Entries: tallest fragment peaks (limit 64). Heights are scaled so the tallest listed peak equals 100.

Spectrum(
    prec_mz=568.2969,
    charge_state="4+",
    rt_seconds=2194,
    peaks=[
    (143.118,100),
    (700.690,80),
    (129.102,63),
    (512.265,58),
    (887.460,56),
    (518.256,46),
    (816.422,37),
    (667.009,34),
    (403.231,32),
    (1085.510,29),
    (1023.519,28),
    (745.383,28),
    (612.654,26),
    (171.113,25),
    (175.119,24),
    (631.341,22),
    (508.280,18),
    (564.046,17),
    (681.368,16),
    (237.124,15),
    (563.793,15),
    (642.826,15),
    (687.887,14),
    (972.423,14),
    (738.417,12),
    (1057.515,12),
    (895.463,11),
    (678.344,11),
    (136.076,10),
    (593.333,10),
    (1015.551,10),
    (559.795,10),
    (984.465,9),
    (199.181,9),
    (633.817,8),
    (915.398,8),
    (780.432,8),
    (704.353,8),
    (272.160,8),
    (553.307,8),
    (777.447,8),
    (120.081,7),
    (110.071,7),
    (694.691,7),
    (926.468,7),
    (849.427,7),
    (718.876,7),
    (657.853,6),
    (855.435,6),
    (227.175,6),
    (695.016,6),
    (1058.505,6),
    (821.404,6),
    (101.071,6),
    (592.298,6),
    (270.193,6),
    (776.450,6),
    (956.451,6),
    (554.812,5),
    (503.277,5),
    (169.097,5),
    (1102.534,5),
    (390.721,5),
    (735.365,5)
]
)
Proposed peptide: GLTYSRFMEGLKAANIDLDR
Estimated confidence: 0.99
Calculated mass: 2269.1525 Da
Mass error: +2.6 ppm
Explained intensity: 59%
Bonds covered: 13 of 19
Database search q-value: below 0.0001
Precursor neutral mass: 2269.158 Da
Order taken from the database: G1-L2, S5-M8, G10-L11, L18-D19
Assigned peaks:
  120.081 imm F
  136.076 imm Y
  143.118 a2
  171.113 b2
  175.119 y1
  272.160 b3
  403.231 y3
  508.280 y9(2+)
  518.256 y4
  563.793 prec-18(4+)
  564.046 prec-18(4+) iso1
  593.333 y11(2+)
  612.654 y16(3+)
  631.341 y5
  657.853 y12(2+)
  667.009 y17(3+)
  700.690 y18(3+)
  718.876 b13-18(2+)
  745.383 y6
  816.422 y7
  887.460 y8
  1015.551 y9
  1057.515 a9
  1085.510 b9

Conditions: Sample from Akkermansia muciniphila ATCC BAA-835. Sample conditions: strain: MucT (ATCC BAA-835); material: cells; medium: basal medium; treatment: vehicle control; time: 12 h. Peptides were generated by digestion with trypsin. How were the spectra acquired? On Orbitrap Exploris 480, using HCD.